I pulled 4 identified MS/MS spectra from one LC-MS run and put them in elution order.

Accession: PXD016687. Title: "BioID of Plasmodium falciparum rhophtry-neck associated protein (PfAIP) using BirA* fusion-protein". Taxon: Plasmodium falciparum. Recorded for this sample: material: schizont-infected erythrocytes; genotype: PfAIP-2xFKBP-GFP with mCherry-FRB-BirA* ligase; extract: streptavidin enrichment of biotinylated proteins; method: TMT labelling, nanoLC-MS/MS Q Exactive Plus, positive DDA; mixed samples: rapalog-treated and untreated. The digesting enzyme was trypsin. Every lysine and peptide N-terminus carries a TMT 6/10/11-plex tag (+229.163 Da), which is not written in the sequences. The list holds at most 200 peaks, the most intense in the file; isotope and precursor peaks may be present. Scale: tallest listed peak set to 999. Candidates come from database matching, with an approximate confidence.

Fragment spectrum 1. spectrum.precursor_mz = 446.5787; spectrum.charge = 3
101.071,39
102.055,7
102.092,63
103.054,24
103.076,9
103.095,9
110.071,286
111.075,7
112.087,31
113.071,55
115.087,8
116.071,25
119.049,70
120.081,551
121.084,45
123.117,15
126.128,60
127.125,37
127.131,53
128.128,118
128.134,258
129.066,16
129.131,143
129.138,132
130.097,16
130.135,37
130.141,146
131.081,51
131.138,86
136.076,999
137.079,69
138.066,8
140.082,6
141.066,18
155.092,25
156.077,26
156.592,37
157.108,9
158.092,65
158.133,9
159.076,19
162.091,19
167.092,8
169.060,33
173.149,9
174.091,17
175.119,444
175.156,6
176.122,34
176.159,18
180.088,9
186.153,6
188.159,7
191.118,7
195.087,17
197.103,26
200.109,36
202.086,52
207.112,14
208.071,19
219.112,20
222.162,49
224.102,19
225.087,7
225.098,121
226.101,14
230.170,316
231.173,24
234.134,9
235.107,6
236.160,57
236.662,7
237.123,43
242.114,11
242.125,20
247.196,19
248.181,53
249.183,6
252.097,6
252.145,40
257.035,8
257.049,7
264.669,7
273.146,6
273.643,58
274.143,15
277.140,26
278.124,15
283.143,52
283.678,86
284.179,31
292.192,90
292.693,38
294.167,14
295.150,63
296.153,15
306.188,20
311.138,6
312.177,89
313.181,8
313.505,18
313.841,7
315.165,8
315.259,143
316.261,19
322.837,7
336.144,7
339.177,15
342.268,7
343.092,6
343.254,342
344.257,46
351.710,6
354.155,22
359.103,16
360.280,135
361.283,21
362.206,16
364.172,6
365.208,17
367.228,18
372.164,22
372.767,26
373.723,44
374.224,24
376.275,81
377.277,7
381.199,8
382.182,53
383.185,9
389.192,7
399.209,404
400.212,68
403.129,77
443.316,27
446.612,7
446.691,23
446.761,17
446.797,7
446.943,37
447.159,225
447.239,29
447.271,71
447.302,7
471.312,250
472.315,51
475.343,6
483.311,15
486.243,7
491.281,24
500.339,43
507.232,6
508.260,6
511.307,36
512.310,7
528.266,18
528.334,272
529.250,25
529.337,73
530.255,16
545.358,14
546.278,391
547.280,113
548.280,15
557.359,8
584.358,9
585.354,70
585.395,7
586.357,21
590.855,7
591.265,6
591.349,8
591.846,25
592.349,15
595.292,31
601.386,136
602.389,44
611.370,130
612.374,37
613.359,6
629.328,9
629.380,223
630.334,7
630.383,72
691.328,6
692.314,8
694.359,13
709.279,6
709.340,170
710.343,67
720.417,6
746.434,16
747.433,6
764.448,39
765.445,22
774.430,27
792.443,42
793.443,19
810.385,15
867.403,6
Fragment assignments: y1+ +R at 175.119; y2+ +H at 312.177; y2++ at 156.592; y3+ +S at 399.209; y3++ at 200.109; y4+ +F at 546.278; y4++ at 273.643; y5+ +Y at 709.340; y6+ +T at 810.385; y7+ +G at 867.403; b1+ +I at 343.254; b2+ +Q at 471.312; b3+ +G at 528.334; b4+ +T at 629.380; b5+ +Y at 792.443; y1-H2O+ at 157.108; y1-NH3+ at 158.092; y2-H2O+ at 294.167; y2-NH3+ at 295.150; y3-H2O+ at 381.199; y3-NH3+ at 382.182; y4-H2O+ at 528.266; y4-NH3+ at 529.250; y5-H2O+ at 691.328; y5-NH3+ at 692.314; b3-NH3+ at 511.307; b4-H2O+ at 611.370; b5-H2O+ at 774.430; a1+ at 315.259; a2+ at 443.316; a3+ at 500.339; a4+ at 601.386; a5+ at 764.448; int. GT-CO at 131.081; int. GT-H2O at 141.066; int. GT at 159.076; int. SH-CO at 197.103; int. FS-CO at 207.112; int. SH at 225.098; int. FS at 235.107; int. YF-CO at 283.143; int. YF at 311.138; int. FSH-H2O at 354.155; int. FSH at 372.164; imm(Q) at 101.071; imm(H) at 110.071; imm(R-NH3) at 112.087; imm(F) at 120.081; imm(Y) at 136.076; intact tag at 230.170; reporter at 126.128; reporter at 127.125; reporter at 127.131; reporter at 128.128; reporter at 128.134; reporter at 129.131; reporter at 129.138; reporter at 130.135; reporter at 130.141; reporter at 131.138; imm(H) 13C at 111.075; imm(F) 13C at 121.084; imm(Y) 13C at 137.079; y1+ 13C at 176.122; int. SH 13C at 226.101; intact tag 13C at 231.173; y4++ 13C at 274.143; y2-NH3+ 13C at 296.153; y2+ 13C at 313.181; a1+ 13C at 316.261; b1+ 13C at 344.257; y3-NH3+ 13C at 383.185; y3+ 13C at 400.212; b2+ 13C at 472.315; b3-NH3+ 13C at 512.310; b3+ 13C at 529.337; y4-NH3+ 13C at 530.255; y4+ 13C at 547.280; y4+ 13C2 at 548.280; a4+ 13C at 602.389; b4-H2O+ 13C at 612.374; b4+ 13C at 630.383; y5+ 13C at 710.343; a5+ 13C at 765.445; b5+ 13C at 793.443
Peptide: IQGTYFSHR, confident
Precursor mass error: +3.9 ppm

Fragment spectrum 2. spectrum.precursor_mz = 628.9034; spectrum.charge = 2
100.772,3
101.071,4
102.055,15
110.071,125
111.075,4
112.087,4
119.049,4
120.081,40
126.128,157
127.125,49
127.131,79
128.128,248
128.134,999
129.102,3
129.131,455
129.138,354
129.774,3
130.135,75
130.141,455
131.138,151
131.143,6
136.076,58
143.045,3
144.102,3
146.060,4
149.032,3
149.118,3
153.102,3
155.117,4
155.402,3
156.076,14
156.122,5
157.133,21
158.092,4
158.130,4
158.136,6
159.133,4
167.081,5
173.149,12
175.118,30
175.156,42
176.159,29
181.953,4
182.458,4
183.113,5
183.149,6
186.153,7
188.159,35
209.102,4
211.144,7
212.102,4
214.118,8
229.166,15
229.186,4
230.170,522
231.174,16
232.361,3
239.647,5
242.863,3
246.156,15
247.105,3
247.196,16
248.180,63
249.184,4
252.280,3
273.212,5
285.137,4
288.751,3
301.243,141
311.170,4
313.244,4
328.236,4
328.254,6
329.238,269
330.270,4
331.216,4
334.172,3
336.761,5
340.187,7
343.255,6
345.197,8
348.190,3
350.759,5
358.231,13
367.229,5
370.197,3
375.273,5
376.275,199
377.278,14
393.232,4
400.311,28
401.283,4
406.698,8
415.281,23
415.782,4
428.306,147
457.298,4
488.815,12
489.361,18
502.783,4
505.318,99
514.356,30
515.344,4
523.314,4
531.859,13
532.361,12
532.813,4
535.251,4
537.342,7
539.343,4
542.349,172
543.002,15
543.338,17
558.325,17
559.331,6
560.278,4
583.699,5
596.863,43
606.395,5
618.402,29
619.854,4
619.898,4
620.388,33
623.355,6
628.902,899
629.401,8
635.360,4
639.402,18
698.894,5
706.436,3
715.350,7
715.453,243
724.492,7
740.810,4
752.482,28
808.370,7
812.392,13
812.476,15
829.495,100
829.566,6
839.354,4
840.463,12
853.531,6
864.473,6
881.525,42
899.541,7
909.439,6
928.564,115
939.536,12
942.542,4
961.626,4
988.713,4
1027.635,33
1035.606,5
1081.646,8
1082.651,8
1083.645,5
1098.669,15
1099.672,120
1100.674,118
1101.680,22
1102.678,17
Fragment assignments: y1+ +K at 376.275; y2+ +E at 505.318; y3+ +I at 618.402; y4+ +P at 715.453; y4++ at 358.231; y5+ +N at 829.495; y6+ +V at 928.564; b1+ +V at 329.238; b2+ +V at 428.306; b3+ +N at 542.349; b4+ +P at 639.402; b5+ +I at 752.482; b6+ +E at 881.525; y5-NH3+ at 812.476; a1+ at 301.243; a2+ at 400.311; a3+ at 514.356; a5+ at 724.492; a6+ at 853.531; p-H2O++ at 619.898; p-NH3++ at 620.388; p++ at 628.902; int. PI-CO at 183.149; int. PI at 211.144; int. NP at 212.102; int. VN at 214.118; int. VNP at 311.170; int. PIE at 340.187; imm(E) at 102.055; intact tag at 230.170; reporter at 126.128; reporter at 127.125; reporter at 127.131; reporter at 128.128; reporter at 128.134; reporter at 129.131; reporter at 129.138; reporter at 130.135; reporter at 130.141; reporter at 131.138; reporter at 131.143; intact tag 13C at 231.174; y1+ 13C at 377.278; p++ 13C at 629.401
Peptide: VVNPIEK, fairly confident
Precursor mass error: +1.3 ppm
Organism: Plasmodium falciparum

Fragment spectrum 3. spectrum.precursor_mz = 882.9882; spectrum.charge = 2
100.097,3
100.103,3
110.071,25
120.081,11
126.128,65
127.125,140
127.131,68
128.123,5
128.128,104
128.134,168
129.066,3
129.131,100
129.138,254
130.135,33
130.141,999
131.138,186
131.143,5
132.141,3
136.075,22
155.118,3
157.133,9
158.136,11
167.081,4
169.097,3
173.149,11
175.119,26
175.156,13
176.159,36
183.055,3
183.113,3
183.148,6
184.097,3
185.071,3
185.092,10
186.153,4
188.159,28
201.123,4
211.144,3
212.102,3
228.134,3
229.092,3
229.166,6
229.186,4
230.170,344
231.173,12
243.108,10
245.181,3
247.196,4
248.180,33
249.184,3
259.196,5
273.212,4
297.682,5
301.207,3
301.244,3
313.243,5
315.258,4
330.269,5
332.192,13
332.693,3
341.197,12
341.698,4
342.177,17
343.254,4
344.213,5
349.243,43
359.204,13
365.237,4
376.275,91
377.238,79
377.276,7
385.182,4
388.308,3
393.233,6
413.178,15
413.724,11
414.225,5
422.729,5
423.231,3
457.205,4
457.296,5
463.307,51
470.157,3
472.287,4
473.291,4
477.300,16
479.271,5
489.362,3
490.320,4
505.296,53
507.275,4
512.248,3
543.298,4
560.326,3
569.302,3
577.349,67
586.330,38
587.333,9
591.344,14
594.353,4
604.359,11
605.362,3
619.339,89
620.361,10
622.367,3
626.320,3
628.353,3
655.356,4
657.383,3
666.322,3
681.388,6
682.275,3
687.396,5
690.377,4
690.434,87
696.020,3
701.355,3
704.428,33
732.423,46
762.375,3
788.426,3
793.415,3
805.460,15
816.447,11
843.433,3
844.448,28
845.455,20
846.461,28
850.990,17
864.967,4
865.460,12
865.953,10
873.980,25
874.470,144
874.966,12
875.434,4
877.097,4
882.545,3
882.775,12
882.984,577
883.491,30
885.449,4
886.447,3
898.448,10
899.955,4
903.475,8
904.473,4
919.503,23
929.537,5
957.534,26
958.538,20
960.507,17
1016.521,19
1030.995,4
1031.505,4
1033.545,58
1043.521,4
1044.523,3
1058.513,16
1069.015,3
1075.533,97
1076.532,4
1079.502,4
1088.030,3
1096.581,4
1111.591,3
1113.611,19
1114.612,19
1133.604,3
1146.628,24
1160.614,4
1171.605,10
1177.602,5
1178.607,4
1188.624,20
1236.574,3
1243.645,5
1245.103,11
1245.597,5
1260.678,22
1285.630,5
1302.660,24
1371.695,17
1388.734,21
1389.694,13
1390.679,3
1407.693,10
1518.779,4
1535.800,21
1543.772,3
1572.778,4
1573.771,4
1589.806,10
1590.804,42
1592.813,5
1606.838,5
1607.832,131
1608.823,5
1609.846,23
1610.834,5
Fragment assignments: y1+ +K at 376.275; y2+ +S at 463.307; y3+ +N at 577.349; y4+ +I at 690.434; y5+ +D at 805.460; y6+ +N at 919.503; y7+ +N at 1033.545; y8+ +I at 1146.628; y9+ +N at 1260.678; y10+ +Q at 1388.734; b1+ +F at 377.238; b2+ +Q at 505.296; b3+ +N at 619.339; b4+ +I at 732.423; b5+ +N at 846.461; b6+ +N at 960.507; b7+ +D at 1075.533; b8+ +I at 1188.624; b9+ +N at 1302.660; b10+ +S at 1389.694; y3-NH3+ at 560.326; y7-NH3+ at 1016.521; y9-NH3+ at 1243.645; b7-NH3+ at 1058.513; b9-NH3+ at 1285.630; a1+ at 349.243; a2+ at 477.300; a3+ at 591.344; a4+ at 704.428; p-H2O++ at 873.980; p-NH3++ at 874.470; p++ at 882.984; int. NI at 228.134; int. NN at 229.092; int. QN at 243.108; int. NIN at 342.177; int. INND at 457.205; imm(F) at 120.081; intact tag at 230.170; reporter at 126.128; reporter at 127.125; reporter at 127.131; reporter at 128.123; reporter at 128.128; reporter at 128.134; reporter at 129.131; reporter at 129.138; reporter at 130.135; reporter at 130.141; reporter at 131.138; reporter at 131.143; reporter 13C at 132.141; intact tag 13C at 231.173; y1+ 13C at 377.276; p-NH3++ 13C at 874.966; p++ 13C at 883.491; b7+ 13C at 1076.532
Peptide: FQNINNDINSK, confident
Precursor mass error: +2.6 ppm
Organism: Plasmodium falciparum

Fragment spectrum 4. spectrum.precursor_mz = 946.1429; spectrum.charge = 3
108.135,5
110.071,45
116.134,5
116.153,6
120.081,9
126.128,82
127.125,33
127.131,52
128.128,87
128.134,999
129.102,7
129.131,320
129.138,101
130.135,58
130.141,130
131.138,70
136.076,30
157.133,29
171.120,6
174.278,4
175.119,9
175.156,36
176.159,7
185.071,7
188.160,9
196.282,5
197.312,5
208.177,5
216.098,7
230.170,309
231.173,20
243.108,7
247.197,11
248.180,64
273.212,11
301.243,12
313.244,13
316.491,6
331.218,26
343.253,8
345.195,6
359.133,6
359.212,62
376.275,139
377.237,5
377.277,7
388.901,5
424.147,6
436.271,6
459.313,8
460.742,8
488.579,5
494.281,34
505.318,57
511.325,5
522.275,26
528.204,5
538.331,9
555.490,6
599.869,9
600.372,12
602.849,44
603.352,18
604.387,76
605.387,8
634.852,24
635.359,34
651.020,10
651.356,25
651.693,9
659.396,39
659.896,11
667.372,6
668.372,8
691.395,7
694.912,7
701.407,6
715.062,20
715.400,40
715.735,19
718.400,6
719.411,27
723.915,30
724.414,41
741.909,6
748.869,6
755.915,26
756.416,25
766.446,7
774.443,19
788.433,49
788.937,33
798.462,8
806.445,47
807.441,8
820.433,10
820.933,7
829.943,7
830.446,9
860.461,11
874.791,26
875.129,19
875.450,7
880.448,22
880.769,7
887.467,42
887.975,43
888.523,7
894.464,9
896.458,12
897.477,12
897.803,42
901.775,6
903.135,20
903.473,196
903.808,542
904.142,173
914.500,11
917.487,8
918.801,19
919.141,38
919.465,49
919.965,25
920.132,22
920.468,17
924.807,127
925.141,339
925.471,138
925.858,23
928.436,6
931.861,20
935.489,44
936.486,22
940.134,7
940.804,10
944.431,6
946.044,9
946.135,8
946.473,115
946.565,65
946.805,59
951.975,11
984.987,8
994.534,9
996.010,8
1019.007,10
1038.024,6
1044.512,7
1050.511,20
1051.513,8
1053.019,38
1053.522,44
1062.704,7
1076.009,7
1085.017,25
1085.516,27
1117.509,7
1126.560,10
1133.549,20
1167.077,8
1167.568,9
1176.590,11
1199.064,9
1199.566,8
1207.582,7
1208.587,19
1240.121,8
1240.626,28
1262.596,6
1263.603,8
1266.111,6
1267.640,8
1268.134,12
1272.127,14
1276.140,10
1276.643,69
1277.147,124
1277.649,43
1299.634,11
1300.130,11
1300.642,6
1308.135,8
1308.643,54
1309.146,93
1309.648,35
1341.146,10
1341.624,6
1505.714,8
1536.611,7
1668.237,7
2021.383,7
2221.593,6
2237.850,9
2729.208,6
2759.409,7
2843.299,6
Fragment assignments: y1+ +K at 376.275; y2+ +E at 505.318; y3+ +V at 604.387; y4+ +D at 719.411; y5+ +S at 806.445; y6+ +E at 935.489; y7+ +D at 1050.511; b1+ +E at 359.212; b2+ +Y at 522.275; b3+ +L at 635.359; b6++ +M[+15.9949]KE at 634.852; b7++ +L at 691.395; b8++ +E at 755.915; b9++ +E at 820.433; y4-H2O+ at 701.407; y5-H2O+ at 788.433; y8-CH4SO+ at 1133.549; y9-CH4SO+ at 1262.596; y13-H2O++ at 1019.007; b4-CH4SO+ at 718.400; a1+ at 331.218; a2+ at 494.281; p-CH4SO+++ at 924.807; p-H2O+++ at 940.134; p+++ at 946.135; imm(Y) at 136.076; intact tag at 230.170; reporter at 126.128; reporter at 127.125; reporter at 127.131; reporter at 128.128; reporter at 128.134; reporter at 129.131; reporter at 129.138; reporter at 130.135; reporter at 130.141; reporter at 131.138; intact tag 13C at 231.173; y1+ 13C at 377.277; y3+ 13C at 605.387; b8++ 13C at 756.416; b9++ 13C at 820.933; p-CH4SO+++ 13C at 925.141; p-CH4SO+++ 13C2 at 925.471; y6+ 13C at 936.486; y7+ 13C at 1051.513; y9-CH4SO+ 13C at 1263.603
Peptide: EYLM[+15.9949]KELEEM[+15.9949]DESDVEK, confident
Precursor mass error: +1.9 ppm